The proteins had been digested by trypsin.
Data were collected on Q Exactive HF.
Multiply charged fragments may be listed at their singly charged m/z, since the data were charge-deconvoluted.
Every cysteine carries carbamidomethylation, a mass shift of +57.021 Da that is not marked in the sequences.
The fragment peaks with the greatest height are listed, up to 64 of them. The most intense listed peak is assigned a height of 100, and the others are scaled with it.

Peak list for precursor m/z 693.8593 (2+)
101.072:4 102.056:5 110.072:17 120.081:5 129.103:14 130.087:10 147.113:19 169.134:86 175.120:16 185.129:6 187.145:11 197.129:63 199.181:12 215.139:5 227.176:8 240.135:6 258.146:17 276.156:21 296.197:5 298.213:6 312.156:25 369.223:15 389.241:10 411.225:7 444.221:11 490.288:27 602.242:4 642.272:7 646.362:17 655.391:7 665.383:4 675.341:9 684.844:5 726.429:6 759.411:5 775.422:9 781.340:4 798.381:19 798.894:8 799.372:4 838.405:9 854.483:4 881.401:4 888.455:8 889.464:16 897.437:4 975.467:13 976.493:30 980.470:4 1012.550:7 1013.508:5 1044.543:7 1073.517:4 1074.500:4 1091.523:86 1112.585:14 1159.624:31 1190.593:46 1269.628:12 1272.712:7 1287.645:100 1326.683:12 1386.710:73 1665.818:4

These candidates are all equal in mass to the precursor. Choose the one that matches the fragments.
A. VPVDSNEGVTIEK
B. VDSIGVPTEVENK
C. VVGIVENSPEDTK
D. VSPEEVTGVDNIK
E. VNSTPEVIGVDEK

A. Per candidate, the matched b and y ions number 14 for A, 2 for B, 2 for C, 3 for D and 5 for E.

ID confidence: 99%
Annotation: 147.113 [y1 +K] | 276.156 [y2 +E] | 389.241 [y3 +I] | 490.288 [y4 +T] | 775.422 [y7 +EGV] | 889.464 [y8 +N] | 976.493 [y9 +S] | 1091.523 [y10 +D] | 1190.593 [y11 +V] | 1287.645 [y12 +P] | 197.129 [b2 +VP] | 296.197 [b3 +V] | 411.225 [b4 +D] | 897.437 [b9] | 129.103 [y1-H2O] | 130.087 [y1-NH3] | 258.146 [y2-H2O] | 1073.517 [y10-H2O] | 1074.500 [y10-NH3] | 1269.628 [y12-H2O] | 781.340 [b8-NH3] | 980.470 [b10-H2O] | 169.134 [a2] | 1386.710 [prec] | 187.145 [internal-TI-CO] | 215.139 [internal-TI] | 312.156 [internal-PVD] | 642.272 [internal-PVDSNE] | 102.056 [imm. E]